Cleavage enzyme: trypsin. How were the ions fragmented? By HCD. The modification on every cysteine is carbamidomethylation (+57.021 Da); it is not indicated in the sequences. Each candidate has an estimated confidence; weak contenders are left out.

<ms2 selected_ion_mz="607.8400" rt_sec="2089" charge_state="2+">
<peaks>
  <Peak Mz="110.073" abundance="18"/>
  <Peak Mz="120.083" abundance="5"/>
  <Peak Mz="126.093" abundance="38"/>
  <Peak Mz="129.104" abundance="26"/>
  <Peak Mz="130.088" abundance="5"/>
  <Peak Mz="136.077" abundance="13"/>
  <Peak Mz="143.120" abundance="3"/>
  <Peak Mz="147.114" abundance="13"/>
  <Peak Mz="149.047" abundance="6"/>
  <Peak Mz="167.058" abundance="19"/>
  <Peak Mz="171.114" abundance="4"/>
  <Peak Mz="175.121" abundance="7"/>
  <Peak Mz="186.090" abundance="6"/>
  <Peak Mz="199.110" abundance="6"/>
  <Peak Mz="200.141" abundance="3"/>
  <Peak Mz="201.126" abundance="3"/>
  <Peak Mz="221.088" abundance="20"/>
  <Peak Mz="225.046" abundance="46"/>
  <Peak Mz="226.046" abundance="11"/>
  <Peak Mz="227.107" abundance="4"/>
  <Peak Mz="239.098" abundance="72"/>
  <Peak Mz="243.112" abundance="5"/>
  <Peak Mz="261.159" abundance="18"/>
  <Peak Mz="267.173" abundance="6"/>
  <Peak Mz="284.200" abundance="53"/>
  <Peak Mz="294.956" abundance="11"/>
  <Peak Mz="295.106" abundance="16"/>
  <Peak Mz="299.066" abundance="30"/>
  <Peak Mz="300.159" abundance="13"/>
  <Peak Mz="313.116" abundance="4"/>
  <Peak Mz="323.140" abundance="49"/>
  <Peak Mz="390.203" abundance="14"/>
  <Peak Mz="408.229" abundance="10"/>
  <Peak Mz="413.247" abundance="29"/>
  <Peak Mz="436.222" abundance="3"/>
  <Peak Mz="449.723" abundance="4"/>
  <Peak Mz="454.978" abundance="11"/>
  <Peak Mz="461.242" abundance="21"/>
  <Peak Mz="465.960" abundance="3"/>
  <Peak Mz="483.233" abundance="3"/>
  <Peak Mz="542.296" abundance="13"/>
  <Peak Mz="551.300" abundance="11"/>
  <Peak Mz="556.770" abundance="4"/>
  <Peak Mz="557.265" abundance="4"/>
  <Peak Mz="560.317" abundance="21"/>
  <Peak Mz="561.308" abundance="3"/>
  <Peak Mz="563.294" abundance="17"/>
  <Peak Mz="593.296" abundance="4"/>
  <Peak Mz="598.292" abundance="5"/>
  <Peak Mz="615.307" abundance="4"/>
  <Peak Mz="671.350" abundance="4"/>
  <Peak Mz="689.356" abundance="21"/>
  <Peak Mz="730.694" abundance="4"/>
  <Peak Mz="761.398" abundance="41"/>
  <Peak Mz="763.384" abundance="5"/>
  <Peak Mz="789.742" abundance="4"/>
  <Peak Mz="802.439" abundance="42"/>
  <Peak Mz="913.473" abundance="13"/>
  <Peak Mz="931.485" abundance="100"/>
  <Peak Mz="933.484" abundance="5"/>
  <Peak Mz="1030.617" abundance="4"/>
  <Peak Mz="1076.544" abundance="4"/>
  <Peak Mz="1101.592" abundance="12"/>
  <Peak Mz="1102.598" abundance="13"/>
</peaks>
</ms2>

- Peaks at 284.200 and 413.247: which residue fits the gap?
  The interval measures 129.047 and matches glutamate (E), residue mass 129.043.

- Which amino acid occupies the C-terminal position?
  It is lysine (K).

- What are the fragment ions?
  {"immonium K(ac)-NH3": 126.093, "y1-H2O": 129.104, "y1-NH3": 130.088, "immonium K(ac)": 143.120, "y1": 147.114, "y3": 261.159, "b2-NH3": 267.173, "b2": 284.200, "int. EVA": 300.159, "y4": 390.203, "b3": 413.247, "y5": 461.242, "y6-H2O": 542.296, "y10++": 551.300, "y6": 560.317, "y7-H2O": 671.350, "y7": 689.356, "y8": 802.439, "y9-H2O": 913.473, "y9": 931.485, "y10": 1101.592, "y10 13C": 1102.598}

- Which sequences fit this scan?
    LK(ac)ELEVAEGGK | 0.95